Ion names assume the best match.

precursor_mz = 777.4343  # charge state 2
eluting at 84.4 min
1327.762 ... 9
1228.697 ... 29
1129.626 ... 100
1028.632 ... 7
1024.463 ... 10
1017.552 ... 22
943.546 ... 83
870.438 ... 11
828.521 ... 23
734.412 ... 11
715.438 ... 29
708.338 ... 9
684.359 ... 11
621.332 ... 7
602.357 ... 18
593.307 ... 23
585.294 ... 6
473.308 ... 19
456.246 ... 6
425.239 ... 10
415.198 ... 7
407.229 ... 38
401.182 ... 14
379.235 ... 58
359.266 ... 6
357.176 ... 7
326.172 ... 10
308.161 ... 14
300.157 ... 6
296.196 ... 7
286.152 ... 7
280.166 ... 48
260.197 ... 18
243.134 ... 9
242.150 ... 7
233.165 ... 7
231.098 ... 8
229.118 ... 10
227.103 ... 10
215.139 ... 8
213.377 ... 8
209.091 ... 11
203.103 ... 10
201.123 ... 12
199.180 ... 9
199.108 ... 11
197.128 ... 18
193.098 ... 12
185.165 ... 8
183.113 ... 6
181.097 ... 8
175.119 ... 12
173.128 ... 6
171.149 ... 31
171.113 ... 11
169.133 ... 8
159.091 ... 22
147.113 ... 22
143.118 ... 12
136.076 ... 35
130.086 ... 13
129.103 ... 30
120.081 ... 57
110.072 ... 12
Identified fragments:
y1 +K 147.113
y2 +L 260.197
y3 +V 359.266
y4 +N 473.308
y5 +E 602.357
y6 +L 715.438
y7 +I 828.521
y8 +D 943.546
y9 +W 1129.626
y10 +V 1228.697
y11 +V 1327.762
b2 +EP 227.103
b3 +V 326.172
b4 +V 425.239
y1-H2O 129.103
y1-NH3 130.086
b2-H2O 209.091
b3-H2O 308.161
b4-H2O 407.229
b5-H2O 593.307
b6-H2O 708.338
a2 199.108
int PV-CO 169.133
int PV 197.128
int DI-CO 201.123
int LE-CO 215.139
int DI 229.118
int LE 243.134
int PVV 296.196
int LEN 357.176
int VWD 401.182
int WDI 415.198
int LENV 456.246
Imm-W 159.091
Putative IDs:
#1 EPVVWDILENVLK, probability 99%
Formula: C73H116N16O21
Error: +2.5 ppm
Bonds covered: 11 of 12
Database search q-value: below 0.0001
Precursor neutral mass: 1552.854 Da
Residues the ladder does not order: E1-P2

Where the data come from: Source species: Maribacter sp. MAR_2009_72. Sample details: strain: MAR_2009_72 (DSM 29384); material: cells; medium: HaHa_100V with 0.3 g/L casamino acids; treatment: galactose; dose: 2 g/L; time: harvest at OD600 0.25. Digestion enzyme: trypsin. Instrument = Q Exactive HF; fragmentation = HCD.